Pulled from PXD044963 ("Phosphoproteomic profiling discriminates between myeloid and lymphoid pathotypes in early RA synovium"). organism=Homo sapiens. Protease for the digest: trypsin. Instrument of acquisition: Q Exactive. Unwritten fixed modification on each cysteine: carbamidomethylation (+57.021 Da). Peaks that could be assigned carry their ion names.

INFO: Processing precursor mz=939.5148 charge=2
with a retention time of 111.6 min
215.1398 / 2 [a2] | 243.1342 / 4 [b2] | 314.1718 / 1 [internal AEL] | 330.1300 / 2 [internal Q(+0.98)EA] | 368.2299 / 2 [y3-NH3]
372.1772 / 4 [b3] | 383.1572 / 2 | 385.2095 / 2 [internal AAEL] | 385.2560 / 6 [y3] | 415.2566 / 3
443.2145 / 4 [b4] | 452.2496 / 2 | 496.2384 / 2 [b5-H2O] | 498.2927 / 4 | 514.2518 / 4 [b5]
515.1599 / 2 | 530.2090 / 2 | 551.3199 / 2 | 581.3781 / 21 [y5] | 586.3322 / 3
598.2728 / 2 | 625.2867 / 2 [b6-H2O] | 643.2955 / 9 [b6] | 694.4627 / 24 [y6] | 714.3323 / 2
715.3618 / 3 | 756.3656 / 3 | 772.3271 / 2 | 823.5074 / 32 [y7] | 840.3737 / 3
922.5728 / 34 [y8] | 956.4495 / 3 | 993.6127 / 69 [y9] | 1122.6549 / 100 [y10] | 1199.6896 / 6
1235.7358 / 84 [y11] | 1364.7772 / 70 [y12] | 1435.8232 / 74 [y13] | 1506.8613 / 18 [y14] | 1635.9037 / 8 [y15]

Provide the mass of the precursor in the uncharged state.
Take the m/z, subtract 1.00728, multiply what remains by 2, and you get 1877.015 Da.

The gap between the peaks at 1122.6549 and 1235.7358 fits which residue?
That is a gap of 113.0809, so it matches leucine or isoleucine (L/I) (residue mass 113.0841).

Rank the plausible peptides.
LQ(+0.98)EAAELEAVELPVPIR
Posterior probability: 98%
Runners-up: none

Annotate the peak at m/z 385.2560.
The ion y3 accounts for m/z 385.2560: the last 3 residues (PIR), charge 1+.

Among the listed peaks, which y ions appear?
y3, y5, y6, y7, y8, y9, y10, y11, y12, y13, y14 and y15.

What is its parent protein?
Band 3 anion transport protein (SLC4A1, P02730), residues 247 to 263.